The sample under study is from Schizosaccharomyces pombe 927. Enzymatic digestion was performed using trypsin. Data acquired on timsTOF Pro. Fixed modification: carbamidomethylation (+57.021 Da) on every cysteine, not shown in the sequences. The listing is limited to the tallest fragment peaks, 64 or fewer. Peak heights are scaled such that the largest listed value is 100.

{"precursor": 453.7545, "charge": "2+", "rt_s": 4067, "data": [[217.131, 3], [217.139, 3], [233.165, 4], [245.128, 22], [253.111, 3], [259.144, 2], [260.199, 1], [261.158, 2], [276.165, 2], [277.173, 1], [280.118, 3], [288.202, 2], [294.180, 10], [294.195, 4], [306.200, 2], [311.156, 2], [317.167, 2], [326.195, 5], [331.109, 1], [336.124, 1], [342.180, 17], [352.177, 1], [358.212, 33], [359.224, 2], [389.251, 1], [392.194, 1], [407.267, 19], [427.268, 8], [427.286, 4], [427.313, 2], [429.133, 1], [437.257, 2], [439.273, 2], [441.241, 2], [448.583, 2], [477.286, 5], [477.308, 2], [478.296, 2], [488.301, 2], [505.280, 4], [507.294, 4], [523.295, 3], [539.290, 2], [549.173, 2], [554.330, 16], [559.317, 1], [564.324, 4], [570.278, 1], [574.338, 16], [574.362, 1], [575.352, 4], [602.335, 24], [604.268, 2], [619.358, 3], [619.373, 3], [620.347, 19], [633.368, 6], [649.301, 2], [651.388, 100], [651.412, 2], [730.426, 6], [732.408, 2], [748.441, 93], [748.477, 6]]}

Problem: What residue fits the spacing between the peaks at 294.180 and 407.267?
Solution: Peak-to-peak difference 113.087; matches leucine or isoleucine (L/I), residue mass 113.084.

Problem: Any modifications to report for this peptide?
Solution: No, none.

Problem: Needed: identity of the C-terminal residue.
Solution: Lysine, written K.

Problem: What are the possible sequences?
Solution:
1. SAPPFLFK (99%)

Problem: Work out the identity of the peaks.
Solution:
y(2) 294.180
y(3) 407.267
y(4) 554.330
y(5) 651.388
y(5)++ 326.195
y(6) 748.441
int(FL-CO) 233.165
int(PF) 245.128
int(FL) 261.158
int(PPF) 342.180
int(PFL) 358.212
int(PFLF) 505.280
int(PPFLF) 602.335

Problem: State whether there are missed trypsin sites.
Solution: Zero.

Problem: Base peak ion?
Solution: For m/z 651.388, the assignment is y(5): the last 5 residues (PFLFK), charge 1+.

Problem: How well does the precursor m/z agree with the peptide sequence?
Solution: Computed m/z 453.7578, giving -7.3 ppm error.